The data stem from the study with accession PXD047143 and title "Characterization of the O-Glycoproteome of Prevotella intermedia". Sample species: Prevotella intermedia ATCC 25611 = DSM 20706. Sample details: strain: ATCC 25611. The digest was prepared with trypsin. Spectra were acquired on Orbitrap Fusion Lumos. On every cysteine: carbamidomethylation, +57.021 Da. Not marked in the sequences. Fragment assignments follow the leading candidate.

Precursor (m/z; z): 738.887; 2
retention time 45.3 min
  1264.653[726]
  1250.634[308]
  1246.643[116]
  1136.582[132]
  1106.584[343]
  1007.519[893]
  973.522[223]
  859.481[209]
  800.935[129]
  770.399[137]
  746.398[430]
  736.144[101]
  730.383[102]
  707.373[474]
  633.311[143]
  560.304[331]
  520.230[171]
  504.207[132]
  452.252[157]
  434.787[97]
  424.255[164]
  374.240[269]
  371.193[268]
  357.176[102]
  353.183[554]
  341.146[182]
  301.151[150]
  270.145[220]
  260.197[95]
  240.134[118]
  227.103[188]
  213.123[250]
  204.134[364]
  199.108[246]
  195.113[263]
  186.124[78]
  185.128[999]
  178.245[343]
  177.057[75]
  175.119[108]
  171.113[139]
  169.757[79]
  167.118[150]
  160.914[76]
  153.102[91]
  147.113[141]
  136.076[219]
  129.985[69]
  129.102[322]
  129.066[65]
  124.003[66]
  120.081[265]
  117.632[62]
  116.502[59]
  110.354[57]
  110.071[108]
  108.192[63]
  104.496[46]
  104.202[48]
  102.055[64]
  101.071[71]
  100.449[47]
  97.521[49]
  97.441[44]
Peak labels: 147.113 (y1 +K) | 204.134 (y2 +G) | 374.240 (y4 +AV) | 560.304 (y6 +GE) | 707.373 (y7 +F) | 1007.519 (y10 +SNV) | 1106.584 (y11 +V) | 1264.653 (y13 +GT) | 213.123 (b2 +(ac)-AV) | 270.145 (b3 +G) | 371.193 (b4 +T) | 770.399 (b8) | 129.102 (y1-H2O) | 186.124 (y2-H2O) | 1246.643 (y13-H2O) | 195.113 (b2-H2O) | 353.183 (b4-H2O) | 452.252 (b5-H2O) | 185.128 (a2) | 171.113 (internal AV) | 301.151 (internal VSN) | 357.176 (internal GEAV) | 102.055 (immonium E) | 120.081 (immonium F)
Rank 1: (ac)-AVGTVSNVFGEAVGK (high, 85%)
Elemental formula: C65H105N17O22
Theoretical neutral mass: 1475.7620 Da
Cleavages seen: 9 of 14
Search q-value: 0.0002